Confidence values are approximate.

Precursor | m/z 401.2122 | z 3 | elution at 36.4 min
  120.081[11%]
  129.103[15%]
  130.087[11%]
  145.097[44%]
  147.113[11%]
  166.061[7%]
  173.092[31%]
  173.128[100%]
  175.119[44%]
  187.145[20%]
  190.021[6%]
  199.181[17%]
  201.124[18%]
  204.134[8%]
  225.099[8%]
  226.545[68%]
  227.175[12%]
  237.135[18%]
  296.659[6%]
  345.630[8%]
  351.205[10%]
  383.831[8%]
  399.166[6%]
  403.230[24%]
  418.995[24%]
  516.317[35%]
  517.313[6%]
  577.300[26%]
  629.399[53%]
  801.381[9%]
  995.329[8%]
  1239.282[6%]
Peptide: SLSLSHPEFGK - 0.75; else SLSISHPEFGK - 0.25
Measured neutral mass: 1200.615 Da
Annotation (first sequence): 120.081 immonium F | 129.103 y1-H2O | 130.087 y1-NH3 | 147.113 y1 | 173.128 a2 | 201.124 b2 | 204.134 y2 | 351.205 y3 | 577.300 y5 | 801.381 y7

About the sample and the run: The sample was prepared from Fomitopsis pinicola. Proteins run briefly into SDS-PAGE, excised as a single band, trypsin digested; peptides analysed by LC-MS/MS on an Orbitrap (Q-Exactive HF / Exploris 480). Digested with trypsin. Analysis was carried out on Orbitrap Exploris 480.